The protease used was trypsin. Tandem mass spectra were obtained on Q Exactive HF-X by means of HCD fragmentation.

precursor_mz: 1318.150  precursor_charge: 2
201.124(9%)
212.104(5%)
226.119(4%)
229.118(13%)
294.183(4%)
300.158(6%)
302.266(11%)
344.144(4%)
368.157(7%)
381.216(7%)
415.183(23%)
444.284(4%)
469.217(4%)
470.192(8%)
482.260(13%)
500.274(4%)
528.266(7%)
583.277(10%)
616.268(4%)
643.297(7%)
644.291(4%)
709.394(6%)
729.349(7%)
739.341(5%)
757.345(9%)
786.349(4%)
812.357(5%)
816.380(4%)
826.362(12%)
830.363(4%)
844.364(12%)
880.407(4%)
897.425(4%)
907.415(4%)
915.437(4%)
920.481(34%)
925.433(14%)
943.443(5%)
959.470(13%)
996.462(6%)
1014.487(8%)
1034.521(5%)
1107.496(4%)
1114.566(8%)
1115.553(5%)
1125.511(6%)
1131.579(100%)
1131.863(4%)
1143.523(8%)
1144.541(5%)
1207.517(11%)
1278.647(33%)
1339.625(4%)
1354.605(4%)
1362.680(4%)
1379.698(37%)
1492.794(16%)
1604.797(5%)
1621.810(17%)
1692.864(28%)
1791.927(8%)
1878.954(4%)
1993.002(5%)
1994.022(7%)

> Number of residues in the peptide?
It has 25 residues.

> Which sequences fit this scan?
DIADLDGGSVAEITFPNPNNLTSFK 99%

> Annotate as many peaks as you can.
- 294.183: y2
- 381.216: y3
- 482.260: y4
- 709.394: y6
- 920.481: y8
- 1034.521: y9
- 1131.579: y10
- 1278.647: y11
- 1379.698: y12
- 1492.794: y13
- 1621.810: y14
- 1692.864: y15
- 1791.927: y16
- 1878.954: y17
- 1993.002: y19
- 229.118: b2
- 300.158: b3
- 415.183: b4
- 528.266: b5
- 643.297: b6
- 757.345: b8
- 844.364: b9
- 943.443: b10
- 1014.487: b11
- 1143.523: b12
- 1114.566: y10-NH3
- 1362.680: y12-NH3
- 1604.797: y14-NH3
- 959.470: y18-H2O^2
- 826.362: b9-H2O
- 925.433: b10-H2O
- 996.462: b11-H2O
- 1125.511: b12-H2O
- 1339.625: b14-H2O
- 201.124: a2
- 500.274: a5
- 816.380: a9
- 915.437: a10
- 212.104: int. PN
- 344.144: int. DLD
- 1994.022: y19 isotope

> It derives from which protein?
UBC core domain-containing protein (Esi_0007_0140, D8LRS2), residues 58 to 82.